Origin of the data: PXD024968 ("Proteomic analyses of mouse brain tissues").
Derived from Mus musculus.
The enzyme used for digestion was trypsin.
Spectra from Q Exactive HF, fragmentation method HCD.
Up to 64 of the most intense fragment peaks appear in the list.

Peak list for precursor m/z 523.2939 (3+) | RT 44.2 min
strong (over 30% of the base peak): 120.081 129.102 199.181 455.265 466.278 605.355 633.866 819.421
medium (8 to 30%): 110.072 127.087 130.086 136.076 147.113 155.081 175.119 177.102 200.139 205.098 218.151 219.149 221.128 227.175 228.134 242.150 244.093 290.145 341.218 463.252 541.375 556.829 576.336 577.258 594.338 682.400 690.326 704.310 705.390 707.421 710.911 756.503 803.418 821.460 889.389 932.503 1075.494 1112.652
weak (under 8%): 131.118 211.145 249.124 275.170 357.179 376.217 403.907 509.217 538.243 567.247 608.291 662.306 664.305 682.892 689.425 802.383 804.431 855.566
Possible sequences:
* FGPGPPC[Carbamidomethyl]VSKPLLAK [0.99]
Mods: carbamidomethylation on C7
Molecular formula: C73H118N18O18S
Calculated mass: 1566.8592 Da
Precursor mass error: +0.4 ppm
Source protein: Titin (Ttn, A2ASS6)
Residues: 16672-16686
Peak annotations: imm F 120.081; y(1)-H2O 129.102; y(1)-NH3 130.086; y(1) 147.113; a(2) 177.102; y(2)-H2O 200.139; b(2) 205.098; y(2) 218.151; y(13)+++ 455.265; internal PGPPC[Carbamidomethyl] 509.217; y(5) 541.375; y(10)++ 556.829; y(11)++ 605.355; internal PGPPC[Carbamidomethyl]V 608.291; y(12)++ 633.866; y(13)++ 682.400; y(14)++ 710.911; y(7) 756.503; y(8) 855.566; y(10) 1112.652